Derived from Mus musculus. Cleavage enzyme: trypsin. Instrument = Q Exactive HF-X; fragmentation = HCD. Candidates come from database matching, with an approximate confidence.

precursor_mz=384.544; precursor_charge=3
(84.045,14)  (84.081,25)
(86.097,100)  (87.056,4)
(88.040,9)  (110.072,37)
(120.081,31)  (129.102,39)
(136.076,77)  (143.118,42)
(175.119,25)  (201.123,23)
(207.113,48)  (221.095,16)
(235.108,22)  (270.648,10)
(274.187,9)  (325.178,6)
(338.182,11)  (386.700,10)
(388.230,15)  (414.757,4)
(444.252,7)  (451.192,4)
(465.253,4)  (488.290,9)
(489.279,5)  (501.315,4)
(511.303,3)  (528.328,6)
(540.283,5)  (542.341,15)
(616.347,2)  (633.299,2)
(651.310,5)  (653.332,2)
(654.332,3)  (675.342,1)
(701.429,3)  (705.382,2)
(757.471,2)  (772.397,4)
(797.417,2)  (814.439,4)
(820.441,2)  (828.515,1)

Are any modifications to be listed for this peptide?
No, there is none to report.

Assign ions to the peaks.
[(175.119, "y1 +R"), (274.187, "y2 +V"), (388.230, "y3 +N"), (501.315, "y4 +L"), (616.347, "y5 +D"), (814.439, "y7 +PT"), (201.123, "b2 +TV"), (338.182, "b3 +H"), (651.310, "b6 +PTD"), (797.417, "y7-NH3"), (633.299, "b6-H2O"), (451.192, "internal-HPTD"), (86.097, "immonium L/I"), (87.056, "immonium N"), (88.040, "immonium D"), (110.072, "immonium H")]

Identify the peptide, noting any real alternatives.
TVHPTDLNVR
Confidence in the match: secure
Other contenders: none

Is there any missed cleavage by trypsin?
No site was missed.

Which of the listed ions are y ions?
y1, y2, y3, y4, y5 and y7.